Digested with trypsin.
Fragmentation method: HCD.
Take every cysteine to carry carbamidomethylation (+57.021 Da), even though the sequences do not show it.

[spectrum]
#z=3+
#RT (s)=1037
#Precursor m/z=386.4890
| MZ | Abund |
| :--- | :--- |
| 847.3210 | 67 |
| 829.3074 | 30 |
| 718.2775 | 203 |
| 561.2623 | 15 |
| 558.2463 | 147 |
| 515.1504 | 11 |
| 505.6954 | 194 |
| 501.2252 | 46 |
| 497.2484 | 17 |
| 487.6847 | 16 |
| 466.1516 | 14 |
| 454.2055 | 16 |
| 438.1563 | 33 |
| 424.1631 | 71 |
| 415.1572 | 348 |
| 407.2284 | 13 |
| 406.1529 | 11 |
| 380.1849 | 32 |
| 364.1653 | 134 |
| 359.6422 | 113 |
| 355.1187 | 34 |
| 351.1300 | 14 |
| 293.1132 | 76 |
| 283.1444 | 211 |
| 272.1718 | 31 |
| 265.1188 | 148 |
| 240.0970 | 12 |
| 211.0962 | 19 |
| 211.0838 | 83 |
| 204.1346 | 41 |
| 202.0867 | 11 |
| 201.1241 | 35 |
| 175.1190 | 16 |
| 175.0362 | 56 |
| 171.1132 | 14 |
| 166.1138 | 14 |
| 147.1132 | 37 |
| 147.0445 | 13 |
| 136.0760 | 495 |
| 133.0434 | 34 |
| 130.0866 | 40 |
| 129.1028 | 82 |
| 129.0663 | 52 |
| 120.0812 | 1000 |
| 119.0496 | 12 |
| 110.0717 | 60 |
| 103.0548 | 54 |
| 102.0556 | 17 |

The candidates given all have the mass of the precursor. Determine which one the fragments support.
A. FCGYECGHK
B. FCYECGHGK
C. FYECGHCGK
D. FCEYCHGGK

Which one? C, FYECGHCGK. The matched b and y ions number 3 for A, 4 for B, 10 for C and 4 for D.

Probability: 99%
Marked peaks: 147.1132 -> y1, 204.1346 -> y2, 364.1653 -> y3, 501.2252 -> y4, 558.2463 -> y5, 718.2775 -> y6, 359.6422 -> y6++, 240.0970 -> y6+++, 847.3210 -> y7, 424.1631 -> y7++, 505.6954 -> y8++, 129.1028 -> y1-H2O, 130.0866 -> y1-NH3, 351.1300 -> y6-NH3++, 829.3074 -> y7-H2O, 415.1572 -> y7-H2O++, 283.1444 -> a2, 265.1188 -> int. YE-CO, 293.1132 -> int. YE, 355.1187 -> int. CGH, 515.1504 -> int. CGHC, 102.0556 -> immonium E, 110.0717 -> immonium H, 120.0812 -> immonium F, 133.0434 -> immonium C(cam), 136.0760 -> immonium Y